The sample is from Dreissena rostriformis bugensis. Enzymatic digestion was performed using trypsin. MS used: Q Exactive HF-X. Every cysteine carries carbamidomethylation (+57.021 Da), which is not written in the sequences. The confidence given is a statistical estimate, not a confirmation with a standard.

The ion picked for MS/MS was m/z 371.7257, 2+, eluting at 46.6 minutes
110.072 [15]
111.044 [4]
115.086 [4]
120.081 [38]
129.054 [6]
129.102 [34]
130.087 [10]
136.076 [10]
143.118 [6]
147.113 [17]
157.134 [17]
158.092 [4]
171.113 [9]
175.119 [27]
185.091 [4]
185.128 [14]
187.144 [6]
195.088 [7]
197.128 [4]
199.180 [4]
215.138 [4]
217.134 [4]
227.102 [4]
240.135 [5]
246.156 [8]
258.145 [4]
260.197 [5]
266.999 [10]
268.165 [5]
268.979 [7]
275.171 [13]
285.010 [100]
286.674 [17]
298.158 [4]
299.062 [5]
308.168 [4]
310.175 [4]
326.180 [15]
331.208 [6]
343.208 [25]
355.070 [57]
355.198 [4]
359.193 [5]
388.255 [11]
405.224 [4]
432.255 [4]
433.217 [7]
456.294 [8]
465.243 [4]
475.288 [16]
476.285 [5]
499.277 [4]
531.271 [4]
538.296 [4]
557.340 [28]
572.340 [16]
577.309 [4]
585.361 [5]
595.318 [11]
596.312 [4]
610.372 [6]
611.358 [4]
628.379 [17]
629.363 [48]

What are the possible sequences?
IGPSLGAK
Confidence: 0.98

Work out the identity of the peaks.
129.102: y1-H2O
130.087: y1-NH3
143.118: a2
147.113: y1
171.113: b2
258.145: y3-NH3
268.165: b3
275.171: y3
286.674: y6++
355.198: b4
388.255: y4
475.288: y5
572.340: y6
629.363: y7